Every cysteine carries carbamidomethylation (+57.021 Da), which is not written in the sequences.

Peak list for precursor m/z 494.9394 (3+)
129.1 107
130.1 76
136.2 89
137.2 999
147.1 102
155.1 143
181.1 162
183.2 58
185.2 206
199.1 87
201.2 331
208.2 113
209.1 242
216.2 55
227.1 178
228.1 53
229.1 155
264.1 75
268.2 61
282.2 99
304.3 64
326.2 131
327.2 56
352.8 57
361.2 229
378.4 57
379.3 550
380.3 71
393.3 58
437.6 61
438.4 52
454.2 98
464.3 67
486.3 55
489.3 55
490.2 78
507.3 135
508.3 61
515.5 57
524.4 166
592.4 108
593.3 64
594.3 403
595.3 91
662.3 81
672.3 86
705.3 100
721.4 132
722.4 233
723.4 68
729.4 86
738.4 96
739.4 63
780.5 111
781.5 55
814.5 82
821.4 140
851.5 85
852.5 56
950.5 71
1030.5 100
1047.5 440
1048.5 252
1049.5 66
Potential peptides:
1. VEAK(+8)PEVQSQPPR(+10) - 99%
Chemical formula: C51[13C]12H105N13[15N]6O21
Calculated monoisotopic mass: 1481.7957 Da
Precursor error: +0.4 ppm
Matched intensity: 49%
Cleavages seen: 10 of 12
Taxon: Homo sapiens
What each peak is:
y1: 185.2
y2: 282.2
y3: 379.3
y4: 507.3
y5: 594.3
y6: 722.4
y7: 821.4
y8: 950.5
y9: 1047.5
y9 2+: 524.4
b2: 229.1
b6: 662.3
y2-H2O: 264.1
y3-H2O: 361.2
y4-NH3: 490.2
y6-NH3: 705.3
y6-H2O 2+: 352.8
a2: 201.2
y10 2+ or b11-H2O 2+: 592.4
y3 isotope: 380.3
y4 isotope: 508.3
y5 isotope: 595.3
y6 isotope: 723.4
y9 isotope: 1048.5

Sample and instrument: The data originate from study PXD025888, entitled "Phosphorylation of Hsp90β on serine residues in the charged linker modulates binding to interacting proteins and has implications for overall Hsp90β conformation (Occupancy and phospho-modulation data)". In terms of species, the sample is from Homo sapiens. Acquired on Orbitrap Fusion. Fragment masses are of low resolution, good to about 0.5 m/z.